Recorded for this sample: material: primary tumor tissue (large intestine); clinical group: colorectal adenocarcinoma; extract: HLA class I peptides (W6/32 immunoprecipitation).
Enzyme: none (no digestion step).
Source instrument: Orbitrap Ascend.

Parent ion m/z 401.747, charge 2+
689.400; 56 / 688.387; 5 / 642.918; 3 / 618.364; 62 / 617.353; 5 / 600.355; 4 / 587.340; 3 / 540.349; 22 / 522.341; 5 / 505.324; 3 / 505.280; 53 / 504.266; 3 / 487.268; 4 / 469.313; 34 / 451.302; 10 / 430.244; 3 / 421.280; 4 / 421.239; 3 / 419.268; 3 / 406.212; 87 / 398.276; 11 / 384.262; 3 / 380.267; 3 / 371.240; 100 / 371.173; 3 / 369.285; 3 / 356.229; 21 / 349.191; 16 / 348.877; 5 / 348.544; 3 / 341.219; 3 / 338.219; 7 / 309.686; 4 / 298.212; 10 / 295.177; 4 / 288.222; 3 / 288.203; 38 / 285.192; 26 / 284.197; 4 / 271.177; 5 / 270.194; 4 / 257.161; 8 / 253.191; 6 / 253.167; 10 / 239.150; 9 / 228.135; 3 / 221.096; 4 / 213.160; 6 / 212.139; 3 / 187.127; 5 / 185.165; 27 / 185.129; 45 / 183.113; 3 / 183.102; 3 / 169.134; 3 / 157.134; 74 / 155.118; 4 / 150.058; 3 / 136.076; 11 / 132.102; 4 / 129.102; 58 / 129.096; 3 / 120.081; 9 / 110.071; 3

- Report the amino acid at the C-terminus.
  M, methionine.

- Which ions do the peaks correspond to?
  150.058 (y1+); 221.096 (y2+); 349.191 (y3+); 406.212 (y4+); 505.280 (y5+); 618.364 (y6+); 309.686 (y6++); 689.400 (y7+); 185.129 (b2+); 298.212 (b3+); 157.134 (a2+); 185.165 (int(LV-CO)); 213.160 (int(LV)); 257.161 (int(GKA)); 284.197 (int(ALV)); 285.192 (int(VGK)); 341.219 (int(ALVG)); 356.229 (int(VGKA)); 398.276 (int(LVGK))

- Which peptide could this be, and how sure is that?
  IALVGKAM [secure, 99%]

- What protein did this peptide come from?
  Dolichyl-diphosphooligosaccharide--protein glycosyltransferase subunit STT3B (STT3B, Q8TCJ2), residues 631 to 638.

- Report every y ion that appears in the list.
  y1, y2, y3, y4, y5, y6 and y7.

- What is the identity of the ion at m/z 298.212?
  m/z 298.212 represents b3+, namely the first 3 residues (IAL), charge 1+.

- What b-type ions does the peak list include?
  b2 and b3.